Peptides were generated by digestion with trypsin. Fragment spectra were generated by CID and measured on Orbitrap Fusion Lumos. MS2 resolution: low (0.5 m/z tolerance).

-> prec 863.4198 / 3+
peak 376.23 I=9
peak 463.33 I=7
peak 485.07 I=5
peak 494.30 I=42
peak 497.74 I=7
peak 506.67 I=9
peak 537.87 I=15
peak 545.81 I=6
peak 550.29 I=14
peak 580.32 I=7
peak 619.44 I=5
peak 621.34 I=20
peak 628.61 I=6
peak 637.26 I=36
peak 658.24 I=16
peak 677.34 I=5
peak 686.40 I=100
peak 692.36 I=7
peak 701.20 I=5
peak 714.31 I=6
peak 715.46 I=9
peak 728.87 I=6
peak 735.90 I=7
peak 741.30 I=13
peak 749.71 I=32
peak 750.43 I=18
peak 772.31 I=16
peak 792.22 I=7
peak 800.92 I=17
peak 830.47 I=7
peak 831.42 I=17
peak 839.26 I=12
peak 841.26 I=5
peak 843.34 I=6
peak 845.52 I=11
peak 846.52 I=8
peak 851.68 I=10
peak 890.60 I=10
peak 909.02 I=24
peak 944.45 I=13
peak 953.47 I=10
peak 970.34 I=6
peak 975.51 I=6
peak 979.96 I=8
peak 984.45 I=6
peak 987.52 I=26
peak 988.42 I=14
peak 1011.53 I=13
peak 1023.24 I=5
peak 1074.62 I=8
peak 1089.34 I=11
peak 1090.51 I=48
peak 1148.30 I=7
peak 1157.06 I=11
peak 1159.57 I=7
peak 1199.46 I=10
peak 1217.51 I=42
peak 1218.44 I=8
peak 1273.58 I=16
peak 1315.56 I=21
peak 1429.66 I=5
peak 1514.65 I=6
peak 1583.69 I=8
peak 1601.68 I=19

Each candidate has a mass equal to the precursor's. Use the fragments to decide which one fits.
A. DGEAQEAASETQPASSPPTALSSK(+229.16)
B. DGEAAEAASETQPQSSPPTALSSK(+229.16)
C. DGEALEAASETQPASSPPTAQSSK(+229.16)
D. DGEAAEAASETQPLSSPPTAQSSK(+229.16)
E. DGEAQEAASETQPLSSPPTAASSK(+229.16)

Answer: E
Matches among the b and y ions: 14 for A, 4 for B, 9 for C, 6 for D and 22 for E.

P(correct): 99%
Peak annotations: 376.23 [y1]; 463.33 [y2]; 494.30 [y8++]; 537.87 [y9++]; 550.29 [y3]; 621.34 [y4]; 658.24 [b13++]; 677.34 [y12-H2O++]; 686.40 [y12++]; 692.36 [y5]; 701.20 [b7]; 714.31 [b14++]; 750.43 [y13++]; 772.31 [b8]; 800.92 [y14++]; 831.42 [a9]; 890.60 [y7]; 909.02 [y16++]; 944.45 [y17++]; 970.34 [b10-H2O]; 975.51 [b20-H2O++]; 979.96 [y18++]; 984.45 [b20++]; 987.52 [y8]; 1074.62 [y9]; 1089.34 [b11]; 1199.46 [b12-H2O]; 1217.51 [b12]; 1218.44 [b12 iso1]; 1514.65 [b15]; 1583.69 [b16-H2O]; 1601.68 [b16]